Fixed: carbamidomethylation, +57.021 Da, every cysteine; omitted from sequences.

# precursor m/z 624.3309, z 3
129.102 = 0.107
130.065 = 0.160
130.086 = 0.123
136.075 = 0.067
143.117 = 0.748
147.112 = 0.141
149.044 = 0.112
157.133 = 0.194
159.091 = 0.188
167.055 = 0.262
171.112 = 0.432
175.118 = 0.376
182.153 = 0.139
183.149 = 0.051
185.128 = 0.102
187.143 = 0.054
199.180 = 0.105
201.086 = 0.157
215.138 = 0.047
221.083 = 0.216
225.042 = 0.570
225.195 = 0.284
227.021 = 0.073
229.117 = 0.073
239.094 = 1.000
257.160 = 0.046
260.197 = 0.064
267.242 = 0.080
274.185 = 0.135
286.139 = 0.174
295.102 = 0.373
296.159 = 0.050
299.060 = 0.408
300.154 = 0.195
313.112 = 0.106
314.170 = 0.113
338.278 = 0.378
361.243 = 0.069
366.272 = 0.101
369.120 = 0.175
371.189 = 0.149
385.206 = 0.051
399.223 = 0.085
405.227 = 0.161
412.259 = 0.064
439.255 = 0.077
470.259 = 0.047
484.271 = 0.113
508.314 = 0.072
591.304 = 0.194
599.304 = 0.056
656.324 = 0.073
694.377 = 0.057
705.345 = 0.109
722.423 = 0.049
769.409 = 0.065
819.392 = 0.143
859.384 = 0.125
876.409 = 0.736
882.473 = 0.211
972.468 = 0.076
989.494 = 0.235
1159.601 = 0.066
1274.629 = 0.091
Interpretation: AVEALIDGLLGNNWMVR, 0.99
Modifications: none; Formula: C83H135N23O24S; Precursor error: -3.3 ppm; Intensity explained: 43%; Bond coverage: 15 of 16; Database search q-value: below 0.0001; Protein's organism: Nitrospira moscoviensis; Order taken from the database: A1-V2
Fragment ions: a2 (143.117) | y7 (876.409) | b2 (171.112) | y1 (175.118) | y8 (989.494) | b3 (300.154) | y4 (591.304) | immonium W (159.091) | IDG internal (286.139) | y3 (405.227) | b4 (371.189) | y6 (819.392) | y2 (274.185) | y7-NH3 (859.384) | EAL internal (314.170) | b5 (484.271) | y5 (705.345) | y11 (1274.629) | LIDG internal (399.223) | y8-NH3 (972.468) | y10 (1159.601) | b8 (769.409) | b7-H2O (694.377) | y4++ (296.159) | y2-NH3 (257.160)

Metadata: Organism(s): Nitrospira moscoviensis. Sample conditions: run type: fraction series; strain: M-1; genome: NZ_CP011801.1; material: cells; medium: NOB mineral salts medium with nitrite; setting: membrane bioreactor, steady state; extract: soluble protein fraction, high pH reversed-phase fractionated; fraction: high pH fraction 8. The digesting enzyme was trypsin. These spectra were measured on Q Exactive.